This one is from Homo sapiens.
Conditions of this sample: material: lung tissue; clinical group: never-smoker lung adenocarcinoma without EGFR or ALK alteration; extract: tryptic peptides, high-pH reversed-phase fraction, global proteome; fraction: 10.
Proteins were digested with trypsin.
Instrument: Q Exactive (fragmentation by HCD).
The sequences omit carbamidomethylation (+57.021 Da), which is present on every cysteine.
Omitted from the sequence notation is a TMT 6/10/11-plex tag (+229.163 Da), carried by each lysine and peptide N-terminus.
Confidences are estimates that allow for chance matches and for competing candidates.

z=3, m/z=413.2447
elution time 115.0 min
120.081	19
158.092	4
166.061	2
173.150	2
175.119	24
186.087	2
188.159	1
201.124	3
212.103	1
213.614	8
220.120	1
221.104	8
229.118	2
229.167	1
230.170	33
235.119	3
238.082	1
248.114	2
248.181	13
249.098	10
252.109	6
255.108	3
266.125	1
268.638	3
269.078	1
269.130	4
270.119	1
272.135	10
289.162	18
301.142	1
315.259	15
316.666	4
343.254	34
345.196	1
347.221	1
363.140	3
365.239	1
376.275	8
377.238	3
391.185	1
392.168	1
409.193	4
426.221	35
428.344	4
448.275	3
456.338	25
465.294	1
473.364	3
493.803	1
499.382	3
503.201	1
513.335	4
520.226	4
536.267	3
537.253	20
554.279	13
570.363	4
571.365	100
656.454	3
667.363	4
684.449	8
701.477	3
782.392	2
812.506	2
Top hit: LLDGM(ox)SK
Conf.: 75%
Neutral mass: 1236.712 Da
Peak labels:
230.170  whole tag
315.259  a1
343.254  b1
376.275  y1
428.344  a2
456.338  b2
571.365  b3
667.363  y4
782.392  y5